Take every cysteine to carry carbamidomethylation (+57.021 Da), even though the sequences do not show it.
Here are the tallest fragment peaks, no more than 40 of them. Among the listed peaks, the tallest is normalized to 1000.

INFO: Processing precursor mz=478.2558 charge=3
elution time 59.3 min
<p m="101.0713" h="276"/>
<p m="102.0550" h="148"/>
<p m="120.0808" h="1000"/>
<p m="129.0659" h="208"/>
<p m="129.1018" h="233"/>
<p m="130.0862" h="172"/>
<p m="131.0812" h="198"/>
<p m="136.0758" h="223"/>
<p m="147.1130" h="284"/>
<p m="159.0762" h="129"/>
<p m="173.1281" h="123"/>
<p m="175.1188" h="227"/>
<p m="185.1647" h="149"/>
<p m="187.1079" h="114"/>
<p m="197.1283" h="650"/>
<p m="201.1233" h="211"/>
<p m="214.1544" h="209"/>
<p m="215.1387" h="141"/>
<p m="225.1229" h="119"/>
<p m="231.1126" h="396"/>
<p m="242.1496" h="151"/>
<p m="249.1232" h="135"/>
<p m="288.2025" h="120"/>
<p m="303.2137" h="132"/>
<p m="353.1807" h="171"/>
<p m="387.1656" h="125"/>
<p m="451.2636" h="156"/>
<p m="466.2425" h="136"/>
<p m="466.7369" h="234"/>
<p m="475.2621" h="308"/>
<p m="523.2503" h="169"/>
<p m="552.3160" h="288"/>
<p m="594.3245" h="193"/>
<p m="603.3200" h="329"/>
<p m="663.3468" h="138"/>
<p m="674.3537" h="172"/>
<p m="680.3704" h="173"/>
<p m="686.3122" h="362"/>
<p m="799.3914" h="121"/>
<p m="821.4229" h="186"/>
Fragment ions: 147.11 [y1]; 303.21 [y2]; 475.26 [y4]; 603.32 [y5]; 674.35 [y6]; 821.42 [y7]; 242.15 [b2]; 129.10 [y1-H2O]; 130.09 [y1-NH3]; 466.24 [y8-H2O++]; 466.74 [y8-NH3++]; 225.12 [b2-NH3]; 353.18 [b3-H2O]; 594.32 [b5-H2O]; 101.07 [a1]; 214.15 [a2]; 102.06 [imm. E]; 120.08 [imm. F]
Proposed sequence: QIEIQFAQGDRK (prob. 99%)
Mods: none
Calculated monoisotopic mass: 1431.7470 Da
Matched intensity: 49%
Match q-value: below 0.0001
Order not shown by the fragments: Q1-I2, E3-Q5, G9-D10

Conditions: The sample was obtained from Mus musculus. Conditions of this sample: material: retina; genotype: Pde6b rd10 homozygous; health: retinitis pigmentosa model; time: postnatal day 38; setting: dark rearing to postnatal day 28, then cyclic light rearing for 9 days; sex: male. Proteolytic enzyme: trypsin. The measurements used Q Exactive as the mass spectrometer and HCD for fragmentation.